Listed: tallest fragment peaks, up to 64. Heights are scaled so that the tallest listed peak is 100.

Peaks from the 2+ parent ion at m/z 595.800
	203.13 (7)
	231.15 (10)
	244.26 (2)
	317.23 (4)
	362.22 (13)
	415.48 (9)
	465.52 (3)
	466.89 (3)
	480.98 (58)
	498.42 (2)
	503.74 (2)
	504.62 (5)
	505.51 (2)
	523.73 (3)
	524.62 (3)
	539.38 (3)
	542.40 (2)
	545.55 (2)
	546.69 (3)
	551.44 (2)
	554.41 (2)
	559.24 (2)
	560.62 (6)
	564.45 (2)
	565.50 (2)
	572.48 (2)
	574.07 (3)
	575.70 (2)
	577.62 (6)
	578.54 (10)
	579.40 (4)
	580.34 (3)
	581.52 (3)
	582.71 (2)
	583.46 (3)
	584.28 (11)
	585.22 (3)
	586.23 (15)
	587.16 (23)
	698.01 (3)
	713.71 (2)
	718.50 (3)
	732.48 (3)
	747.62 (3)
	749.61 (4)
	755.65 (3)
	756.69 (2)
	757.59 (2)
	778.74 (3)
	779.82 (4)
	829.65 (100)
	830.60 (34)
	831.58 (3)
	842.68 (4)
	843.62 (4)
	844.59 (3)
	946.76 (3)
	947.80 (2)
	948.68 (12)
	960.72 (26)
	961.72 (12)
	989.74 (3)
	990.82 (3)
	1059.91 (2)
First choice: MVMPGDNVSLK
Match confidence: very high
Modifications: none | Theoretical neutral mass: 1189.5835 Da | Observed mass: 1189.585 Da | Residues the ladder does not order: M1-V2, G5-D6, N7-K11
Matched peaks:
* 231.15 = b2
* 362.22 = b3
* 415.48 = y8++
* 480.98 = y9++
* 498.42 = b5-H2O
* 560.62 = y5
* 587.16 = parent-H2O++
* 732.48 = y7
* 829.65 = y8
* 830.60 = y8 isotope
* 960.72 = y9
* 961.72 = y9 isotope

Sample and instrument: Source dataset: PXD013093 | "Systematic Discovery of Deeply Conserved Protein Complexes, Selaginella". Source species: Selaginella moellendorffii. Experimental condition: run type: fraction series; material: green tissue; extract: native protein extract, size exclusion chromatography; fraction: SEC fraction 26. Peptides were generated by digestion with trypsin. Instrument for these spectra: Orbitrap Fusion Lumos. The fragment scans are low resolution (about ±0.5 m/z).